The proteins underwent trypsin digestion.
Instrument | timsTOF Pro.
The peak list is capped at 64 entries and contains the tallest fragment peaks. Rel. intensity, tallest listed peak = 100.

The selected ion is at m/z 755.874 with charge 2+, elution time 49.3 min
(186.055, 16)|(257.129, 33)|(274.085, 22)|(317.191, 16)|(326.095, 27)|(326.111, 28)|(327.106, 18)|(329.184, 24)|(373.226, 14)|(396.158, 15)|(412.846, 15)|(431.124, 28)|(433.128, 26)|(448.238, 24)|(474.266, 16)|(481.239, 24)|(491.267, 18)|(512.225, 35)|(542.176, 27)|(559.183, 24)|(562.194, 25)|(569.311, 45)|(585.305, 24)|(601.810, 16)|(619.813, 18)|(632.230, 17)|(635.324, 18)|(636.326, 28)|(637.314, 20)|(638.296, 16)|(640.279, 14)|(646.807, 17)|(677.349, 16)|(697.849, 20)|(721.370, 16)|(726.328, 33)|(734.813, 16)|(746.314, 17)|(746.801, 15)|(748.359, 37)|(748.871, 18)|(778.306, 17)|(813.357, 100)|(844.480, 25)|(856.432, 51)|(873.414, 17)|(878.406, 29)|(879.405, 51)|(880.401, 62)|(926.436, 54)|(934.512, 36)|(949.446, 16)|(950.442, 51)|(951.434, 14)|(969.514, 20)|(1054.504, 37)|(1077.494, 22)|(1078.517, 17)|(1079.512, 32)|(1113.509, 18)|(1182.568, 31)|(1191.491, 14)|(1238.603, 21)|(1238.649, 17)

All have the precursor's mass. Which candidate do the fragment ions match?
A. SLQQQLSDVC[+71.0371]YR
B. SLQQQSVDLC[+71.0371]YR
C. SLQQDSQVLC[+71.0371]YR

Candidate A, SLQQQLSDVC[+71.0371]YR. The matched b and y ions number 8 for A, 6 for B and 4 for C.

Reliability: confident
Assigned peaks: 329.184 is b3, 512.225 is y3, 585.305 is b5, 646.807 is y10-H2O^2, 726.328 is y5, 813.357 is y6, 926.436 is y7, 1054.504 is y8, 1182.568 is y9